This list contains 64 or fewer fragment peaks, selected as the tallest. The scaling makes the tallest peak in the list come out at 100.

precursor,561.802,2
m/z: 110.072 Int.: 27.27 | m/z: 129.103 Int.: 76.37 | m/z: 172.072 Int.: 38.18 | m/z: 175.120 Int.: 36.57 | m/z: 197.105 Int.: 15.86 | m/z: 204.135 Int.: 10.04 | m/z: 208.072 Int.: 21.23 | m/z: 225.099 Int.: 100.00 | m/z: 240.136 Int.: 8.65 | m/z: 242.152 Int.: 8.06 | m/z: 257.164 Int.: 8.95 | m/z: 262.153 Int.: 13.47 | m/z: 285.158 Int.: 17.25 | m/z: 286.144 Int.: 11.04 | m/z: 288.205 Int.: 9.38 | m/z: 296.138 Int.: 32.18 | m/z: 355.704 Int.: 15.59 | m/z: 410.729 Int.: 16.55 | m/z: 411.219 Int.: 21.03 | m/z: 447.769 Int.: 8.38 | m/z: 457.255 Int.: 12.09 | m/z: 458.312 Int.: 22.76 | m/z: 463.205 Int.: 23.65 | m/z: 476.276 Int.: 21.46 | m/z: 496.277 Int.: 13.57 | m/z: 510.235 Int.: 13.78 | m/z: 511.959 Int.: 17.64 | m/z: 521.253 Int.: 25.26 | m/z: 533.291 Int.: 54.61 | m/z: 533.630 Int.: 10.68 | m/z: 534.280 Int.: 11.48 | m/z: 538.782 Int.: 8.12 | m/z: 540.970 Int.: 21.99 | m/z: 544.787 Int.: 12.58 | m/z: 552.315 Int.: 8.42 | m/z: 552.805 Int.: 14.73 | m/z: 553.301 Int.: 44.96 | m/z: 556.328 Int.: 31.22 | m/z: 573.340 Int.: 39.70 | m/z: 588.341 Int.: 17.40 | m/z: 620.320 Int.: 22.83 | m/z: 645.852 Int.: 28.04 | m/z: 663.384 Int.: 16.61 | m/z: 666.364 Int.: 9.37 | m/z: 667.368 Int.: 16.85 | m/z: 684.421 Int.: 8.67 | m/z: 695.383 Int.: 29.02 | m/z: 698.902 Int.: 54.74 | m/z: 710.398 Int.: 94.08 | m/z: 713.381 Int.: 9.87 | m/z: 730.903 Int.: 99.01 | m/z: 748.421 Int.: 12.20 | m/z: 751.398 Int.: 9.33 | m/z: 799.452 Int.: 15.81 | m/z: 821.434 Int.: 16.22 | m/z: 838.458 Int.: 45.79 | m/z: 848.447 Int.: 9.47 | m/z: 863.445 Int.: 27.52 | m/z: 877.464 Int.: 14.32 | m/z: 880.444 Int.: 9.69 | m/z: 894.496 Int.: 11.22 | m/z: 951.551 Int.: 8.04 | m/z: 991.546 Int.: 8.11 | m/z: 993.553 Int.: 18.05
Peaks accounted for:
  175.120 y1
  288.205 y2
  458.312 y4
  573.340 y5
  710.398 y6
  355.704 y6^2
  838.458 y7
  951.551 y8
  476.276 y8^2
  172.072 b2
  285.158 b3
  821.434 y7-NH3
  410.729 y7-H2O^2
  411.219 y7-NH3^2
  257.164 a3
  552.805 parent-H2O^2
  553.301 parent-NH3^2
  286.144 int. DAV
  110.072 immonium H
Proposed peptide: GNIQHDAVLR - fairly confident
Mods: none; Elemental formula: C47H79N17O15; Monoisotopic mass: 1121.5942 Da; Intensity explained: 34%; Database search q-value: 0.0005; Protein match: Mitochondrial-processing peptidase subunit beta (DEACI_0968, A0A8S0W9E5); Protein's organism: Acididesulfobacillus acetoxydans; Precursor neutral mass: 1121.589 Da; Peptide ends: one end was not made by the enzyme; Stretches of unproven order: G1-N2, A7-V8

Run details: This one is from Acididesulfobacillus acetoxydans. Sample conditions: strain: DSM 29876; material: cells; medium: anoxic basal medium with glycerol and yeast extract; time: mid-exponential phase; treatment: nitrate as electron acceptor (20 mM nitrate). Enzyme used for proteolysis: trypsin. The peptide ions were fragmented by HCD; the mass spectrometer was Orbitrap Exploris 480.